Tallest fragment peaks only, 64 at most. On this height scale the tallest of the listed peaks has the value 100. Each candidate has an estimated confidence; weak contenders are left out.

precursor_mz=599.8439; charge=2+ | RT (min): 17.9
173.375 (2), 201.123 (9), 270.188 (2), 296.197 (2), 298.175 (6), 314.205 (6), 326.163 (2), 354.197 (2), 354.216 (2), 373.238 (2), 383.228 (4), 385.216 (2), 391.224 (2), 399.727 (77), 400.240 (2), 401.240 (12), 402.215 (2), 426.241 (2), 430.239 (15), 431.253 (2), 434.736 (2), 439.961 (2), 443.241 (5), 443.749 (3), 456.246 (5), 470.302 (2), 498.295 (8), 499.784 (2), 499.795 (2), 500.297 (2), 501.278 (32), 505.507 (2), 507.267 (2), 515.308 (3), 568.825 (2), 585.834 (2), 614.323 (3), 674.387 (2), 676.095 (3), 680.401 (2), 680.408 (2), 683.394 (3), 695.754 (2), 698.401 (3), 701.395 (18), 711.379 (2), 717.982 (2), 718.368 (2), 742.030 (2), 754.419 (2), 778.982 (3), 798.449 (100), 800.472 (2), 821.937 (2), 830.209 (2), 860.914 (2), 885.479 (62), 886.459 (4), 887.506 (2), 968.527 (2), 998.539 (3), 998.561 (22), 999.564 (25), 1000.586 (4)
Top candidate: TVISPTVAPRTG
Match probability: 0.99
Runners-up: none
Molecular formula: C52H91N15O17
Mass error: +1.3 ppm
Intensity explained: 81%
Backbone bonds with an ion: 6 of 11
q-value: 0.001
From protein: Calpain-3 (Capn3, Q64691)
Protein positions: 3-14
Residues the ladder does not order: T1-V2, T6-V7, P9-G12
Annotation: y8 at 798.45 | y8(2+) at 399.73 | y9 at 885.48 | y5 at 501.28 | y10 13C at 999.56 | y10 at 998.56 | y7 at 701.40 | y4 at 430.24 | b4 at 401.24 | b2 at 201.12 | b5 at 498.30 | b3 at 314.21 | ISP internal at 298.18 | y9(2+) at 443.24 | b4-H2O at 383.23 | b7 at 698.40 | b3-H2O at 296.20 | b7-H2O at 680.40 | y10(2+) at 499.78 | y9-NH3(2+) at 434.74

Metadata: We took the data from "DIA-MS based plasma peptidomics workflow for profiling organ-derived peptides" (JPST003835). The sample was taken from Mus musculus. Conditions of this sample: material: muscle; extract: endogenous peptide extract. Enzyme: none (no digestion step). Data were collected on timsTOF HT.